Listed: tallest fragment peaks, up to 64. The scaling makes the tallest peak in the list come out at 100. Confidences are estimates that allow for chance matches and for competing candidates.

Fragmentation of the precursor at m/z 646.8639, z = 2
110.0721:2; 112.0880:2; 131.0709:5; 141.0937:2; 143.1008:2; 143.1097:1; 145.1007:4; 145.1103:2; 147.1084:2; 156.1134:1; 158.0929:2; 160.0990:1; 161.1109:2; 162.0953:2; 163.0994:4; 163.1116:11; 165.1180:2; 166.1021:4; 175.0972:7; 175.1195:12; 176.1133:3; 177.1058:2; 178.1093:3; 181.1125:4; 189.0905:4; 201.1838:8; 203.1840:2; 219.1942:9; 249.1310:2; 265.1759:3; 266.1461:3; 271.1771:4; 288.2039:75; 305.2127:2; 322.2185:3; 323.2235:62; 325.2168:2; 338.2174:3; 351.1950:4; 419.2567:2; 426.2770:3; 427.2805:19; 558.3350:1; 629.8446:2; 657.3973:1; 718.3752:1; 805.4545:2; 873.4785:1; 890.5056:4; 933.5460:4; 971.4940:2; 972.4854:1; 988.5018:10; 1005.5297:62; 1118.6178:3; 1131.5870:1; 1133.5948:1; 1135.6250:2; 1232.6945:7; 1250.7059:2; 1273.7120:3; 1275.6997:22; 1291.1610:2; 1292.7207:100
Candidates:
1. [+304.2054]-NRVSEDLR, firm, 99%
Modifications: an iTRAQ 8-plex tag on the N-terminus | Molecular formula: C46[13C]7H93N18[15N]O18 | Calculated mass: 1291.7151 Da | Intensity explained: 53% | Species: Homo sapiens | Measured neutral mass: 1291.713 Da | Cleavage: one end was not made by the enzyme | Residues whose order the peaks leave open: V3-E5
Assignments: 112.09 is R-NH3 immonium | 158.09 is y1-NH3 | 175.12 is y1 | 271.18 is y2-NH3 | 288.20 is y2 | 305.21 is tag ion | 419.26 is b1 | 558.34 is b2-NH3 | 657.40 is b3-NH3 | 718.38 is y6 | 873.48 is b5-NH3 | 890.51 is b5 | 988.50 is b6-NH3 | 1005.53 is b6 | 1118.62 is b7 | 1292.72 is parent

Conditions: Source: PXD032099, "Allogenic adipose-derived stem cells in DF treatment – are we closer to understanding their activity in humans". Organism: Homo sapiens. Sample conditions: material: wound scraping; clinical group: neuropathic diabetic foot ulcer. Enzyme used for proteolysis: trypsin. Instrument | Q Exactive. Note that fragments of known charge are reported as if singly charged.